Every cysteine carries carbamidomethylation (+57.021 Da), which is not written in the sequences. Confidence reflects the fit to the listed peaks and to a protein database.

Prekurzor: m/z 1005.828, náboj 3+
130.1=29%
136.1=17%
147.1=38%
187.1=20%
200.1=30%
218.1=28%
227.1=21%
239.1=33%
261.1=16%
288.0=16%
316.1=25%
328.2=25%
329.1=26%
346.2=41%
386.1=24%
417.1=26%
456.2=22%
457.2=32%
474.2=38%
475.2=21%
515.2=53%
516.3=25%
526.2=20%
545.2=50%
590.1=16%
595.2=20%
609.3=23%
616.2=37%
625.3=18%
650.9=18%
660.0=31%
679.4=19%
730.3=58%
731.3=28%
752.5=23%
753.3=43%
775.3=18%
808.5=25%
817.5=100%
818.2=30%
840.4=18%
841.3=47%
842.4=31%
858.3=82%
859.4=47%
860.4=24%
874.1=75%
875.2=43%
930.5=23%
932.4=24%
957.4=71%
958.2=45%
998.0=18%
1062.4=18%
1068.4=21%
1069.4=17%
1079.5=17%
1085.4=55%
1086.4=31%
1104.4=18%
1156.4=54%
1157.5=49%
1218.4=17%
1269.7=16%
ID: THFEPYVDDLTGEEILAQVQNAAQQAK [0.99]
Modifications: none
Theoretical neutral mass: 3014.4621 Da
Matched intensity: 71%
Protein match: Bromodomain containing 7/9 (Brd7-9, Q9VLX2)
Residues: 451-477
Peak assignments:
  136.1 Y immonium
  147.1 y1
  200.1 y2-H2O
  218.1 y2
  239.1 b2
  328.2 y3-H2O
  329.1 y3-NH3
  346.2 y3
  386.1 b3
  456.2 y4-H2O
  474.2 y4
  515.2 b4
  545.2 y5
  609.3 b10(2+)
  616.2 y6
  660.0 b11(2+)
  730.3 y7
  731.3 y7 13C
  753.3 b13(2+)
  775.3 b6
  808.5 b14-H2O(2+)
  817.5 b14(2+)
  840.4 y8-H2O or y16-H2O(2+)
  858.3 y8
  859.4 y8 13C
  874.1 b15(2+)
  930.5 b16(2+)
  957.4 y9
  958.2 y9 13C
  1062.4 y20-H2O(2+)
  1068.4 y10-NH3
  1069.4 y10-NH3 13C
  1079.5 b19(2+)
  1085.4 y10
  1086.4 y10 13C
  1104.4 b9
  1156.4 y11
  1157.5 y11 13C
  1269.7 y12

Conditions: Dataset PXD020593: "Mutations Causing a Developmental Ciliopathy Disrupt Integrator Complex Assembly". The study covers Drosophila melanogaster and Homo sapiens. Experimental condition: strain: S2. The digestion used trypsin. Source instrument: Orbitrap Fusion. MS2 resolution: low (0.5 m/z tolerance).